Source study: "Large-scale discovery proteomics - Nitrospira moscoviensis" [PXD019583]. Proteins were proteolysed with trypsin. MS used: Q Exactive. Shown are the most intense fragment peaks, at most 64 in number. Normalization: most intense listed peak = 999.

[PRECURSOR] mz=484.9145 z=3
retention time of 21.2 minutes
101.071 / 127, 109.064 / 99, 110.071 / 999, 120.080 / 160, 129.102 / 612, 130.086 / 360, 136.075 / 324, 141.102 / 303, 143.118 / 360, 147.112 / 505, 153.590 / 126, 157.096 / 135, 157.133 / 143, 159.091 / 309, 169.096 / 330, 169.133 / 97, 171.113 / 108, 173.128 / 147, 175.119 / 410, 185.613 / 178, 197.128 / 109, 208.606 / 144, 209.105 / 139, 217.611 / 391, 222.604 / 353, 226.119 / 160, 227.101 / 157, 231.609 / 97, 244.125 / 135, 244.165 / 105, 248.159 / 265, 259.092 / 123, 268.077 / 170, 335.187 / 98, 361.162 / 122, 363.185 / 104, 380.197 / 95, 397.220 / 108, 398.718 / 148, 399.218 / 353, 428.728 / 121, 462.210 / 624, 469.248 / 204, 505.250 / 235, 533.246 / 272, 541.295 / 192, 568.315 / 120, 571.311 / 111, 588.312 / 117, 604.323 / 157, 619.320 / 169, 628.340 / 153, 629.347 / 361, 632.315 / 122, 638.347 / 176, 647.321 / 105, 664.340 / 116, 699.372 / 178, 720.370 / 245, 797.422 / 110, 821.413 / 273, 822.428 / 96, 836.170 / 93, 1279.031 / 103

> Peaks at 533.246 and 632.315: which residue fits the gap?
With a residue mass of 99.068, valine (V) matches the gap of 99.069.

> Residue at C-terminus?
Lysine, i.e. K.

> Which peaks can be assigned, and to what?
* 147.112 = y1
* 248.159 = y2
* 619.320 = y5
* 720.370 = y6
* 821.413 = y7
* 361.162 = b3
* 462.210 = b4
* 231.609 = b4(2+)
* 533.246 = b5
* 632.315 = b6
* 129.102 = y1-H2O
* 130.086 = y1-NH3
* 222.604 = b4-H2O(2+)
* 469.248 = b5-CH4SO
* 568.315 = b6-CH4SO
* 505.250 = a5
* 604.323 = a6

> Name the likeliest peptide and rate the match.
- RGM(ox)TAVTTEELTK 99%